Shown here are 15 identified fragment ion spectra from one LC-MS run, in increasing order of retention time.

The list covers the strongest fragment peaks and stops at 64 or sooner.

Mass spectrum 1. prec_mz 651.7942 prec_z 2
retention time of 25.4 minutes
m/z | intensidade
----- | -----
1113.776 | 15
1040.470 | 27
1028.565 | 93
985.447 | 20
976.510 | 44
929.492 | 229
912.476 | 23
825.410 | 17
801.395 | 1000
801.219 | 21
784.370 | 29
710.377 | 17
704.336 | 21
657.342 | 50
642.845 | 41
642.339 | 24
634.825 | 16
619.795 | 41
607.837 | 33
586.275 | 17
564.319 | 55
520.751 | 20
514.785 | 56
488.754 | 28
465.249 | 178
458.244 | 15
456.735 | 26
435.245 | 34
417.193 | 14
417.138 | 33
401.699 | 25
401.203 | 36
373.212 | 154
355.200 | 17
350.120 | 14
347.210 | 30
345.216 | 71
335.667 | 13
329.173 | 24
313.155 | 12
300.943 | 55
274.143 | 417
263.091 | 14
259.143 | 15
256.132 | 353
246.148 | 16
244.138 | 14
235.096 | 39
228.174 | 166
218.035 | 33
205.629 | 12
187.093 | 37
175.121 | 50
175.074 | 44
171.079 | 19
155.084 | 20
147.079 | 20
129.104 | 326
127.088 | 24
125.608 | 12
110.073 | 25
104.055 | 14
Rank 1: MMSQDM(ox)KPYR - probable
Modified residues: oxidation on M6
Backbone bonds with an ion: 7 of 9
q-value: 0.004
Order taken from the database: M6-K7, P8-Y9
Peak annotations: 175.121 y1, 619.795 prec-CH4SO²⁺, 235.096 a2, 435.245 y3, 488.754 y8-CH4SO²⁺, 1040.470 y8, 520.751 y8²⁺, 710.377 y5, 586.275 y9²⁺, 825.410 y6, 104.055 M immonium, 263.091 b2, 350.120 b3

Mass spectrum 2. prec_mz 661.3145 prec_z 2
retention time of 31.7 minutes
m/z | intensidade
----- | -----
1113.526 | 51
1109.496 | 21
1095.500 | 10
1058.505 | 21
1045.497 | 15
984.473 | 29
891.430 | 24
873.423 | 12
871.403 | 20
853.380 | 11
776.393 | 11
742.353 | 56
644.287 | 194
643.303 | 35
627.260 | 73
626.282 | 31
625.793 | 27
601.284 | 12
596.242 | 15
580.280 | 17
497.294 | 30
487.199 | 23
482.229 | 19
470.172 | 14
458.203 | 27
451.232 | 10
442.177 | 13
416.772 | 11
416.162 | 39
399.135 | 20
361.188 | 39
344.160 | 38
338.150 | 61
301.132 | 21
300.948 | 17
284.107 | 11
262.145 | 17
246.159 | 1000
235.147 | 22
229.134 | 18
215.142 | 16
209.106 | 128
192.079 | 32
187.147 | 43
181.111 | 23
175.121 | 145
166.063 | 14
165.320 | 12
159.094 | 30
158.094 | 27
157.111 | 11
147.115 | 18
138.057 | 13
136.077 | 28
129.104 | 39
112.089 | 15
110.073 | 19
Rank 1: AHEIEPYGYDK - secure
Modified residues: none
Backbone bonds with an ion: 8 of 10
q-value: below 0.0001
Order taken from the database: P6-Y7, G8-Y9
Peak annotations: 209.106 b2, 338.150 b3, 742.353 y6, 1113.526 y9, 129.104 y1-H2O, 984.473 y8, 136.077 Y immonium, 625.793 y10²⁺, 181.111 a2, 871.403 y7, 110.073 H immonium, 482.229 y4, 147.115 y1, 580.280 b5, 262.145 y2, 853.380 y7-H2O, 451.232 b4, 1095.500 y9-H2O

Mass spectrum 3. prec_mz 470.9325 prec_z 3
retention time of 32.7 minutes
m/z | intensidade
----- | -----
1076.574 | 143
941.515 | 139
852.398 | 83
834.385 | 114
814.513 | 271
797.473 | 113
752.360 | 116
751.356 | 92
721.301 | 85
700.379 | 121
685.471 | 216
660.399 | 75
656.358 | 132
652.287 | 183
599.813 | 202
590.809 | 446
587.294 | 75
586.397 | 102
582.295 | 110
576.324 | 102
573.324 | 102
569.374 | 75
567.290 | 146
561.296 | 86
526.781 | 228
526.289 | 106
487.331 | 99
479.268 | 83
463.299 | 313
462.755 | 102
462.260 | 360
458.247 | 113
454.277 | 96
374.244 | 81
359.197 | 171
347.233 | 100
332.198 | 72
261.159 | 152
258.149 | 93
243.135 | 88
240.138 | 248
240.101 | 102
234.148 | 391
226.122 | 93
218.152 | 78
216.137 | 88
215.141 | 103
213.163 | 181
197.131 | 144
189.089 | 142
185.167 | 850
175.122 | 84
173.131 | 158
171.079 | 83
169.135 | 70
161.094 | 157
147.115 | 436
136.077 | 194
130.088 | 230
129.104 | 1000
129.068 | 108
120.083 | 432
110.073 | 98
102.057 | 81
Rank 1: VIEQGSHEALLSK - secure
Modified residues: none
Backbone bonds with an ion: 7 of 12
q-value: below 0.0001
Order taken from the database: E3-Q4, G5-H7, E8-L10
Peak annotations: 129.104 y1-H2O, 185.167 a2, 590.809 y11-H2O²⁺, 147.115 y1, 234.148 y2, 462.260 y9-H2O²⁺, 130.088 y1-NH3, 526.781 y10-NH3²⁺, 599.813 y11²⁺, 213.163 b2, 941.515 y9, 656.358 y12²⁺, 526.289 y10-H2O²⁺, 347.233 y3, 110.073 H immonium, 216.137 y2-H2O, 102.057 E immonium, 660.399 y6
Probably co-isolated: KEVVLLNK (2+, m/z 471.81): 258.149 b2, 261.159 y2, 374.244 y3, 487.331 y4, 569.374 b5, 586.397 y5, 685.471 y6, 814.513 y7

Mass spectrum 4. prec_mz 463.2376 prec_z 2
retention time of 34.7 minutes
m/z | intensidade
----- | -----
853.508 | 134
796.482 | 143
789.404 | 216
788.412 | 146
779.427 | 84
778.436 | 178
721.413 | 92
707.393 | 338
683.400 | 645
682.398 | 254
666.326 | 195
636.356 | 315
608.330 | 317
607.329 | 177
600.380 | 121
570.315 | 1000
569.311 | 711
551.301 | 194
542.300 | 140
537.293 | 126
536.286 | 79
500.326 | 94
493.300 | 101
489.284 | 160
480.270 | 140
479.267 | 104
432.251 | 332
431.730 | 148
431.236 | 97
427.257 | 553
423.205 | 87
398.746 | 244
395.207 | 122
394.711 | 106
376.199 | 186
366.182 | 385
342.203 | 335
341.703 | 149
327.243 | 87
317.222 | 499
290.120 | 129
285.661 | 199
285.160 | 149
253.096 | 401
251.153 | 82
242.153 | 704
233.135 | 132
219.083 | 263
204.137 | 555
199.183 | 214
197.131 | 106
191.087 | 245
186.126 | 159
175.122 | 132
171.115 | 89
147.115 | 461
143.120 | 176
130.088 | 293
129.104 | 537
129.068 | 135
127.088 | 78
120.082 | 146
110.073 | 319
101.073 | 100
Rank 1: M(ox)AAFLSNR - probable
Modified residues: oxidation on M1
Backbone bonds with an ion: 6 of 7
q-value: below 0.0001
Order taken from the database: S6-N7
Peak annotations: 707.393 y6, 636.356 y5, 219.083 b2, 191.087 a2, 376.199 y3, 778.436 y7, 489.284 y4, 120.082 F immonium, 175.122 y1, 290.120 b3, 431.236 prec-CH4SO²⁺
Probably co-isolated: AGLIHDIGK (2+, m/z 462.28): 129.068 b2, 147.115 y1, 204.137 y2, 242.153 b3, 317.222 y3, 432.251 y4, 569.311 y5, 607.329 b6, 682.398 y6

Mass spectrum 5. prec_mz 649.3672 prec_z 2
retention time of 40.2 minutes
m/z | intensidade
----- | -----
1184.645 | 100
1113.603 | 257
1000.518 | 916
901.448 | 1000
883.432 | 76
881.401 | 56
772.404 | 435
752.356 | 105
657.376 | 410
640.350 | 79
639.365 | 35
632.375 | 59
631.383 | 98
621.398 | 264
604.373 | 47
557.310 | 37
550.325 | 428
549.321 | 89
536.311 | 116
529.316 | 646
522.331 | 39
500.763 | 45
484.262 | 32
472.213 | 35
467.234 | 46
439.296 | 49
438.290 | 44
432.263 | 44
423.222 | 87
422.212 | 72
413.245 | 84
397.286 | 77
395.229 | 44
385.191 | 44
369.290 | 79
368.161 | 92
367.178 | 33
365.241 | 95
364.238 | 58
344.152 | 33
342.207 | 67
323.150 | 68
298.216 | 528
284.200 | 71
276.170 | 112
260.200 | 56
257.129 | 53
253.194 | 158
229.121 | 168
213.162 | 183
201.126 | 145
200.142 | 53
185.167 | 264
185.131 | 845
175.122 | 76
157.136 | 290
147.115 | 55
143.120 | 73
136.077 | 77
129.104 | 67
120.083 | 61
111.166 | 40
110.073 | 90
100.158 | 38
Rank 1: IAIVEDQPGVTR - secure
Modified residues: none
Backbone bonds with an ion: 10 of 11
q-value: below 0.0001
Order taken from the database: G9-V10
Peak annotations: 901.448 y8, 1000.518 y9, 185.131 b2, 529.316 y5, 298.216 b3, 772.404 y7, 657.376 y6, 157.136 a2, 185.167 int IV-CO, 1113.603 y10, 213.162 int IV, 229.121 int VE, 201.126 int VT, 276.170 y2, 1184.645 y11, 413.245 int AIVE, 369.290 a4, 397.286 b4, 175.122 y1, 883.432 y8-H2O, 284.200 int AIV, 342.207 int IVE, 500.763 y9²⁺, 432.263 y4, 557.310 y10²⁺, 639.365 y6-H2O, 472.213 int VEDQ, 344.152 int VED

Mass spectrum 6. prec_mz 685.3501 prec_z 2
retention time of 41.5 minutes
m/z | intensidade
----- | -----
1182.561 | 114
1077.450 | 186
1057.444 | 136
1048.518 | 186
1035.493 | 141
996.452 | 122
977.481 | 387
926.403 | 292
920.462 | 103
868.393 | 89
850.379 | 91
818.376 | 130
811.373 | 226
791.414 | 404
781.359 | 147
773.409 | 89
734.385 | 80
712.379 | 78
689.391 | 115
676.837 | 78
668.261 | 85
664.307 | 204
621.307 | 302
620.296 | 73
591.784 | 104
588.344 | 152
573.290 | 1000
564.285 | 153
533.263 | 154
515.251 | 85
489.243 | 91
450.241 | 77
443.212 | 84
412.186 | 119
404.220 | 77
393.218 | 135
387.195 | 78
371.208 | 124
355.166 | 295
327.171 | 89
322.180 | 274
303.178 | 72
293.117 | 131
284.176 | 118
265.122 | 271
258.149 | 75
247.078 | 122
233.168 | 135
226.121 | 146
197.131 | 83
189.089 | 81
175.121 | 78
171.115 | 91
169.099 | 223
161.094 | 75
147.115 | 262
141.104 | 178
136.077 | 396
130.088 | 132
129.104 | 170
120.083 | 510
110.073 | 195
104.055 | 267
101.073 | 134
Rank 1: (pyro)-QLPAGEGISYSHK - secure
Modified residues: cyclisation to pyroglutamate on the N-terminus
Backbone bonds with an ion: 9 of 12
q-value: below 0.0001
Order taken from the database: Q1-L2, G7-I8, S9-Y10
Peak annotations: 573.290 y11²⁺, 791.414 y7, 136.077 Y immonium, 977.481 y9, 621.307 y5, 355.166 int PAGE, 322.180 b3, 147.115 y1, 169.099 int PA, 110.073 H immonium, 1048.518 y10, 141.104 int PA-CO, 129.104 y1-H2O, 564.285 y11-H2O²⁺, 226.121 int PAG, 393.218 b4, 101.073 Q immonium, 130.088 y1-NH3, 371.208 y3, 412.186 int PAGEG, 284.176 y2, 920.462 y8, 489.243 y9²⁺, 773.409 y7-H2O, 197.131 a2, 676.837 prec-NH3²⁺, 387.195 int EGIS, 450.241 b5, 258.149 int GIS
Probably co-isolated: IGETHDGASQMDFMEQEK (3+, m/z 684.97): 171.115 b2, 404.220 y3, 533.263 y4, 664.307 y5, 781.359 b8, 811.373 y6, 868.393 b9, 926.403 y7, 996.452 b10, 1057.444 y8

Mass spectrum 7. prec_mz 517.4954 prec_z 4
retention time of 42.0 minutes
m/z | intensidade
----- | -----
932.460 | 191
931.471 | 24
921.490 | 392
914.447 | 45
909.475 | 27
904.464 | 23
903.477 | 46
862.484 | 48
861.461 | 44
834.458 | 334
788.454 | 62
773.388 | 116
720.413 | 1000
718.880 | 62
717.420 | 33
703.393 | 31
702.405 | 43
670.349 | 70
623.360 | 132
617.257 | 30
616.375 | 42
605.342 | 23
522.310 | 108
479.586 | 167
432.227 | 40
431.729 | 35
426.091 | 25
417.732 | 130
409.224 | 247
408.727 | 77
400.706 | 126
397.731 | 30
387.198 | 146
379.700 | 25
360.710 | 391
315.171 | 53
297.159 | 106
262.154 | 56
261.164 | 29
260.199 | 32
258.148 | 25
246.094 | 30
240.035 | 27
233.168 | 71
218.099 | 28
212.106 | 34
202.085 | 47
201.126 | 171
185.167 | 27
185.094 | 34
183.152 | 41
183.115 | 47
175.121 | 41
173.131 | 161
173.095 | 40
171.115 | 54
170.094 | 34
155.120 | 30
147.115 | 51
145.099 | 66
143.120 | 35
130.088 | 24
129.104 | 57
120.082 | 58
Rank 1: TREGNDMYHEMAESGVLK - probable
Modified residues: none
Backbone bonds with an ion: 5 of 17
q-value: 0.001
Order taken from the database: T1-E3, G4-E10, A12-V16
Peak annotations: 834.458 y8, 387.198 b3, 417.732 y8²⁺, 408.727 y8-H2O²⁺, 129.104 y1-H2O, 147.115 y1, 185.094 b3-H2O²⁺, 260.199 y2, 703.393 y7, 617.257 b10²⁺, 130.088 y1-NH3
Probably co-isolated: ISNPTIFSR (2+, m/z 517.79): 175.121 y1, 201.126 b2, 262.154 y2, 315.171 b3, 409.224 y3, 522.310 y4, 623.360 y5, 720.413 y6, 921.490 y8

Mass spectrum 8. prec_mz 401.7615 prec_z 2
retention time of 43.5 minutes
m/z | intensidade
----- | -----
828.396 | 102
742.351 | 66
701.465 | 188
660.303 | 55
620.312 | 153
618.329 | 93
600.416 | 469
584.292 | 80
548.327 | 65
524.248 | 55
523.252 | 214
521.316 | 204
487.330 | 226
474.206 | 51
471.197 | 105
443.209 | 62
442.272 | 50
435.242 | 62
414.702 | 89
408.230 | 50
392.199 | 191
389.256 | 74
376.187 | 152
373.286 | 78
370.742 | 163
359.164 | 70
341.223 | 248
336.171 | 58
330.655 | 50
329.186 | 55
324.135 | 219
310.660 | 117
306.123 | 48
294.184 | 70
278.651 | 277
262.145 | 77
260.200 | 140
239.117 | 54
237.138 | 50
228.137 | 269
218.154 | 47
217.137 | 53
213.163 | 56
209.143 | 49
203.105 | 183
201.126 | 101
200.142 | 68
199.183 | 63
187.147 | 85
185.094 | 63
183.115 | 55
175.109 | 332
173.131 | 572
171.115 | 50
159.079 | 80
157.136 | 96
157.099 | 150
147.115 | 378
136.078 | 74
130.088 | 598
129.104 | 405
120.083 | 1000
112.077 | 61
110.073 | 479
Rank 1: TTINLLK - secure
Modified residues: none
Backbone bonds with an ion: 6 of 6
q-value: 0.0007
Order taken from the database: none
Peak annotations: 130.088 y1-NH3, 600.416 y5, 129.104 y1-H2O, 147.115 y1, 175.109 a2, 341.223 int INL, 487.330 y4, 701.465 y6, 203.105 b2, 260.200 y2, 373.286 y3, 185.094 b2-H2O, 329.186 int TIN, 442.272 int TINL
Probably co-isolated: LPTHVLLPAHMGGMK (4+, m/z 401.23): 392.199 y4, 548.327 b5, 660.303 y6, 828.396 y8

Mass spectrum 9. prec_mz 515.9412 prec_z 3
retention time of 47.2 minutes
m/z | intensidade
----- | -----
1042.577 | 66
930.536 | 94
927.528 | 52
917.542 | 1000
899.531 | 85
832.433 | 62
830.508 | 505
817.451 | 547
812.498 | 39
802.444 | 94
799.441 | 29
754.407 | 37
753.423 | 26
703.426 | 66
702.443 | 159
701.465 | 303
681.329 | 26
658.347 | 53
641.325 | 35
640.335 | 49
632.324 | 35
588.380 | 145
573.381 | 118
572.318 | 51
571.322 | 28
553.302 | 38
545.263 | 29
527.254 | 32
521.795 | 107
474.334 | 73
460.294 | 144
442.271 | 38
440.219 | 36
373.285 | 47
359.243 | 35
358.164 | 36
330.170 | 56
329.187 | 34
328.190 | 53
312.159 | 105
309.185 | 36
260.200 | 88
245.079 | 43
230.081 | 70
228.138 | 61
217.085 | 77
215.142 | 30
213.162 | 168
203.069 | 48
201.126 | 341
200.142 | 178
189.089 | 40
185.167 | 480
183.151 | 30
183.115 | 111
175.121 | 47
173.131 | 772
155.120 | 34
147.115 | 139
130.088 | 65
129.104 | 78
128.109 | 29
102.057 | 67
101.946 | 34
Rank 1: SISDTPLSLHFSNK - probable
Modified residues: none
Backbone bonds with an ion: 5 of 13
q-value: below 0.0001
Order taken from the database: S1-I2, S3-D4, P6-L9, H10-N13
Peak annotations: 173.131 a2, 201.126 b2, 147.115 y1, 183.115 b2-H2O, 521.795 y9²⁺, 129.104 y1-H2O, 1042.577 y9, 130.088 y1-NH3, 572.318 y10²⁺, 632.324 y5
Probably co-isolated: ISELNTLIK (2+, m/z 515.81): 260.200 y2, 330.170 b3, 373.285 y3, 474.334 y4, 588.380 y5, 658.347 b6, 701.465 y6, 830.508 y7, 917.542 y8

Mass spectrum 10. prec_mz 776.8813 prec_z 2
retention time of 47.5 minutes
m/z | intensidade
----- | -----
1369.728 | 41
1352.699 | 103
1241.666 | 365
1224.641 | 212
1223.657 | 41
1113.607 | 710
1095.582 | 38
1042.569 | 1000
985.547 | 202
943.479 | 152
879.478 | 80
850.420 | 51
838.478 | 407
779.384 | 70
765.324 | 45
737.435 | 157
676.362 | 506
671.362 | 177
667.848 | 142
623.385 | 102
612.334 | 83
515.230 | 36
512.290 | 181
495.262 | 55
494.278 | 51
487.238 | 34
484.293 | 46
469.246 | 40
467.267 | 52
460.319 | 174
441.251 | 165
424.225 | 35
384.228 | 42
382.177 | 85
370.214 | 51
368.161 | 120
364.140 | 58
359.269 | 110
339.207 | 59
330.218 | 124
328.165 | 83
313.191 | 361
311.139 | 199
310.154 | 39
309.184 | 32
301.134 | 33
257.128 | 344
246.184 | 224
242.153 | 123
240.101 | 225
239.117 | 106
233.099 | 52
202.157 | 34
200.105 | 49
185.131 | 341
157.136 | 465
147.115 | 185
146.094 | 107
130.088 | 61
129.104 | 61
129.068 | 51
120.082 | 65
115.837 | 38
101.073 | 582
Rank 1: TMMFVPGNNPAM(ox)VK - probable
Modified residues: oxidation on M12
Backbone bonds with an ion: 5 of 13
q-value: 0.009
Order taken from the database: T1-M2, F4-V5, P6-M12
Peak annotations: 246.184 y2, 147.115 y1, 943.479 y9, 879.478 y9-CH4SO, 120.082 F immonium, 130.088 y1-NH3, 129.104 y1-H2O, 364.140 b3, 233.099 b2
Probably co-isolated: ALQQAGFTNYTIVK (2+, m/z 777.43): 185.131 b2, 313.191 b3, 359.269 y3, 441.251 b4, 460.319 y4, 512.290 b5, 623.385 y5, 838.478 y7, 985.547 y8, 1042.569 y9, 1113.607 y10, 1241.666 y11, 1369.728 y12

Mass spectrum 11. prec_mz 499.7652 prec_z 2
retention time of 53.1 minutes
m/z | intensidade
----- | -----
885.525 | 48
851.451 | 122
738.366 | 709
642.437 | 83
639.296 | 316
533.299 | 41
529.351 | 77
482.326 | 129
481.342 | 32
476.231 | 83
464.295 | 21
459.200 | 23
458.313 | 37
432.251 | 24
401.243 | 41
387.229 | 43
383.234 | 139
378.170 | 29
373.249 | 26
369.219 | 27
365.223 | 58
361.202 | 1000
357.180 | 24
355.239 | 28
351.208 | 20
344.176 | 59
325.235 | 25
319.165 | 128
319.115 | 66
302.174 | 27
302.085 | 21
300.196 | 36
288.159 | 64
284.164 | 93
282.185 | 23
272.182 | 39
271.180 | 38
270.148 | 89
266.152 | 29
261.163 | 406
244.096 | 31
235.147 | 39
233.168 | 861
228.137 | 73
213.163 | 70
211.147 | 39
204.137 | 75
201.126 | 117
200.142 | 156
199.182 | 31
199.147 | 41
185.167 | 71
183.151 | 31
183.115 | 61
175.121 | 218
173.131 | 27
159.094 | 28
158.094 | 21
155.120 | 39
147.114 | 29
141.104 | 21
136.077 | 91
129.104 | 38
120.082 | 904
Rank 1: FLVYDWR - secure
Modified residues: none
Backbone bonds with an ion: 6 of 6
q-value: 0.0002
Order taken from the database: none
Peak annotations: 361.202 y2, 120.082 F immonium, 233.168 a2, 738.366 y5, 261.163 b2, 639.296 y4, 175.121 y1, 851.451 y6, 136.077 Y immonium, 476.231 y3, 185.167 int LV-CO, 213.163 int LV, 344.176 y2-NH3, 378.170 int VYD, 159.094 W immonium, 459.200 y3-NH3, 158.094 y1-NH3

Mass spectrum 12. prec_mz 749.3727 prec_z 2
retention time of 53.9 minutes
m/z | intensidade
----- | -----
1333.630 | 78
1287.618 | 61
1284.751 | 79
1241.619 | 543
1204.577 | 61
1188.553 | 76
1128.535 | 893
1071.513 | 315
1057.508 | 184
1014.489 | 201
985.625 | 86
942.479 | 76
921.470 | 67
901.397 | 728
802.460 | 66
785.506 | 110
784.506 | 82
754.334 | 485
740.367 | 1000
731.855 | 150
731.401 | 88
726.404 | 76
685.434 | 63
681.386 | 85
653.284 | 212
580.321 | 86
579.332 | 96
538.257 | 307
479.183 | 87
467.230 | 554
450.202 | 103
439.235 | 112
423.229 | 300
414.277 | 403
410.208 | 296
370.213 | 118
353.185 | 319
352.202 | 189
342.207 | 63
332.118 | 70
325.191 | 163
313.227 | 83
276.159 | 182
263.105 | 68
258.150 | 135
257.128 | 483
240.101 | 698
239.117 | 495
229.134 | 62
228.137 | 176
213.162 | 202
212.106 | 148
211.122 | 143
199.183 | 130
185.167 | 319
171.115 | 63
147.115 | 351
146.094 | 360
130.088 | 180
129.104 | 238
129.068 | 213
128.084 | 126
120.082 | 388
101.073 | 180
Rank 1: QQLGGLFTDDFEK - secure
Modified residues: none
Backbone bonds with an ion: 11 of 12
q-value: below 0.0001
Order taken from the database: none
Peak annotations: 740.367 prec-H2O²⁺, 1128.535 y10, 901.397 y7, 240.101 b2-NH3, 467.230 b5-NH3, 1241.619 y11, 239.117 b2-H2O, 754.334 y6, 257.128 b2, 120.082 F immonium, 147.115 y1, 353.185 b3-NH3, 1071.513 y9, 538.257 y4, 423.229 y3, 410.208 b4-NH3, 129.104 y1-H2O, 653.284 y5, 1014.489 y8, 352.202 b3-H2O, 1057.508 b10-H2O, 276.159 y2, 101.073 a1, 130.088 y1-NH3, 228.137 int LGG, 258.150 y2-H2O, 370.213 b3, 579.332 b6-H2O, 479.183 int FTDD, 580.321 b6-NH3, 1333.630 b12-H2O, 942.479 b9-H2O, 726.404 b7-H2O, 263.105 int DF, 171.115 int LG, 229.134 a2, 1204.577 b11-H2O

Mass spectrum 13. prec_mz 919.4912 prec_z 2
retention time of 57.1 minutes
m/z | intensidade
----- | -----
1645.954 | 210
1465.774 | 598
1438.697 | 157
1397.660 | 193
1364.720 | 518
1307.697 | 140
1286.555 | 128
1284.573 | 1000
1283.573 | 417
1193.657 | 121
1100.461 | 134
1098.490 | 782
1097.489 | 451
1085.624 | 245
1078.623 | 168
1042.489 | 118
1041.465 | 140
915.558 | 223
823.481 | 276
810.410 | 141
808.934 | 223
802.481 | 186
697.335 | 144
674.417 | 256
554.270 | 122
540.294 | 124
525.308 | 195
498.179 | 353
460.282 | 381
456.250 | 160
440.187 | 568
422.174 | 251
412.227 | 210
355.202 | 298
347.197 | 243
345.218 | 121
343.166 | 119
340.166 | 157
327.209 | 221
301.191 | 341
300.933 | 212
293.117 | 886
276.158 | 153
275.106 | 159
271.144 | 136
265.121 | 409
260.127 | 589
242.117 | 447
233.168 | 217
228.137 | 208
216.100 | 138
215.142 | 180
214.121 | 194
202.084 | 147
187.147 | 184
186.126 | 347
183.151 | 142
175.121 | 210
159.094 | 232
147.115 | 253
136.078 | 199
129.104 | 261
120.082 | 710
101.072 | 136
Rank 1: TGTITGNDYLQTILAEK - secure
Modified residues: none
Backbone bonds with an ion: 13 of 16
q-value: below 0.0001
Order taken from the database: T1-T3, T12-I13
Peak annotations: 1465.774 y13, 260.127 b3, 1364.720 y12, 242.117 b3-H2O, 460.282 y4, 355.202 b4-H2O, 129.104 y1-H2O, 674.417 y6, 147.115 y1, 347.197 y3, 915.558 y8, 136.078 Y immonium, 802.481 y7, 1078.623 y9, 456.250 b5-H2O, 276.158 y2, 1307.697 y11, 101.072 Q immonium, 1193.657 y10
Probably co-isolated: EYFIWGDDIEYTER (2+, m/z 918.42): 175.121 y1, 293.117 b2, 440.187 b3, 810.410 y6, 1097.489 y9, 1283.573 y10

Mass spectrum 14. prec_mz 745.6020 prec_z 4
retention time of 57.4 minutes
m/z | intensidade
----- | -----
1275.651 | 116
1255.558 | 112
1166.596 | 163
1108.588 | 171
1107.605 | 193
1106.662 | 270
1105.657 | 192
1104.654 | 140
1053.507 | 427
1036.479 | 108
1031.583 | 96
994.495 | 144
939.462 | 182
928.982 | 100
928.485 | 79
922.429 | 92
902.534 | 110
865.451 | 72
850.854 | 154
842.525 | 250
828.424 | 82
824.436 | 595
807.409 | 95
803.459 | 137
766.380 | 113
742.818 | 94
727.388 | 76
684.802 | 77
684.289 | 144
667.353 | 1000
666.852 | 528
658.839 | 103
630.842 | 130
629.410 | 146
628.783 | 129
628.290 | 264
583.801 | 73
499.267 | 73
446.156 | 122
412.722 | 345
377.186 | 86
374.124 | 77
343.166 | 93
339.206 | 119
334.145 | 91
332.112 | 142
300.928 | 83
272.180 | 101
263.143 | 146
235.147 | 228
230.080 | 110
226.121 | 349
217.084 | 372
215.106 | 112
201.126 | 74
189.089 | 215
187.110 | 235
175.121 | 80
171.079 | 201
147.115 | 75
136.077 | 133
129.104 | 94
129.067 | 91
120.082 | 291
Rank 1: TDDNPMIHEAQDFADIINDPVENHTK - probable
Modified residues: none
Backbone bonds with an ion: 12 of 25
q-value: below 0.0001
Order taken from the database: T1-D2, P5-D12, F13-D15, V21-E22, N23-T25
Peak annotations: 824.436 y7, 1053.507 y9, 217.084 b2, 412.722 y7²⁺, 120.082 F immonium, 189.089 a2, 939.462 y8, 1166.596 y10, 850.854 b15²⁺, 684.289 b12²⁺, 332.112 b3, 446.156 b4, 1036.479 y9-NH3, 807.409 y7-NH3, 129.104 y1-H2O, 343.166 int IND, 922.429 y8-NH3, 334.145 int DFA, 727.388 y6, 147.115 y1, 499.267 y4, 583.801 y10²⁺

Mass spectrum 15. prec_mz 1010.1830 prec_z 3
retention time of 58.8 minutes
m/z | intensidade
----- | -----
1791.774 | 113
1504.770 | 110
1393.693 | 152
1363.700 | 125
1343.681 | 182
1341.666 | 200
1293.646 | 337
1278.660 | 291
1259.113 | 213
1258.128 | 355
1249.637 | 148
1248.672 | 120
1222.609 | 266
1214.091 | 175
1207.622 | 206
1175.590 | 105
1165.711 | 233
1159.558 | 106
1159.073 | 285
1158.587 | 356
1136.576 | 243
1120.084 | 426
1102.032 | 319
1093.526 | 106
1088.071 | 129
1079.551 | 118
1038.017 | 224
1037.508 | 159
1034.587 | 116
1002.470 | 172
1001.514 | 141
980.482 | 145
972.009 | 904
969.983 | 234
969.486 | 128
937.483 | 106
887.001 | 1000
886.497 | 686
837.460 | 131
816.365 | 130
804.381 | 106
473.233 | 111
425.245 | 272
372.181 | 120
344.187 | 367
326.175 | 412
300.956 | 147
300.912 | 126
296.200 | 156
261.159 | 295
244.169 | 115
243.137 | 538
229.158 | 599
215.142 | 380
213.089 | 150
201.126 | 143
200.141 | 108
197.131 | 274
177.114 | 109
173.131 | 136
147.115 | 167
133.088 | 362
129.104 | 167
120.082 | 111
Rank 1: LETVAAQIEAEQQLESQLDKLEADDNK - probable
Modified residues: none
Backbone bonds with an ion: 11 of 26
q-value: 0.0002
Order taken from the database: L1-E2, A10-K20, L21-D25
Peak annotations: 243.137 b2, 326.175 b3-H2O, 215.142 a2, 344.187 b3, 1158.587 y20²⁺, 1258.128 y22²⁺, 1293.646 y23²⁺, 1102.032 y19²⁺, 261.159 y2, 425.245 b4-H2O, 1222.609 y21²⁺, 1038.017 y18²⁺ 13C, 1214.091 y21-NH3²⁺, 129.104 y1-H2O, 147.115 y1, 1037.508 y18²⁺, 1393.693 y25²⁺, 1093.526 y19-NH3²⁺, 804.381 y7

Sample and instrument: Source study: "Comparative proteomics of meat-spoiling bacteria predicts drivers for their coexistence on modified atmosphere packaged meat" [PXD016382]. Sample conditions: material: bacterial cells; medium: meat simulation medium; time: exponential growth phase. Digestion: trypsin. The spectra come from Q Exactive HF-X, and fragmentation was by HCD.